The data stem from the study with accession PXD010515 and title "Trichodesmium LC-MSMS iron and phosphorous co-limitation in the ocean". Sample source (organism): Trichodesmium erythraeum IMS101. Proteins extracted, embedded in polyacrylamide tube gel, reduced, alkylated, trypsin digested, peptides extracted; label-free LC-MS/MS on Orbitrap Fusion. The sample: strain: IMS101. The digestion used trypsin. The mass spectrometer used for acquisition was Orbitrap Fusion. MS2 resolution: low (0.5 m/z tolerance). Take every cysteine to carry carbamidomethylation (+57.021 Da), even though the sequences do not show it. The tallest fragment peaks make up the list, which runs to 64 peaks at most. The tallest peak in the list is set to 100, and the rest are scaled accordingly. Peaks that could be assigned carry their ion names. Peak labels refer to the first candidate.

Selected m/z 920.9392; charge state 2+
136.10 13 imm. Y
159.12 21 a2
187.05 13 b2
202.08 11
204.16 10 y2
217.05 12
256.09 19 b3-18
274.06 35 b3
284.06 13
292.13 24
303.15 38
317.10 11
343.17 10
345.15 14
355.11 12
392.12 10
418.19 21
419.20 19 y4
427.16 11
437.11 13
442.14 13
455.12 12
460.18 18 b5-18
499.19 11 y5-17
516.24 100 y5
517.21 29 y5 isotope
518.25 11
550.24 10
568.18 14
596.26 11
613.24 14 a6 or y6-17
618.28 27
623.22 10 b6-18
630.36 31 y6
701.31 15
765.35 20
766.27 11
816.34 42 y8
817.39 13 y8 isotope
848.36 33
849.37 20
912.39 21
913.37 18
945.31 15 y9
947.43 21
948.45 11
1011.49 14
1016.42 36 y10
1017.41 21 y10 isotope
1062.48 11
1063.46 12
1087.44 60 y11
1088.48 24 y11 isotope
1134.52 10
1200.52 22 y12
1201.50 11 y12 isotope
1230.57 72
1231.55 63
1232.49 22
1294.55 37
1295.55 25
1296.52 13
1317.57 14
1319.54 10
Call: SVSFGYLAAEGENPSQGK
Chance of being right: 99%
Other possibilities: n/a
Modifications: none
Calculated monoisotopic mass: 1839.8639 Da
Precursor mass error: -0.0 ppm
Backbone bonds with an ion: 11 of 17
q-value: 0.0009
Protein: Carbohydrate-selective porin OprB (Tery_1234, Q116J0)
Residues: 403-420
Species: Trichodesmium erythraeum
Observed mass: 1839.864 Da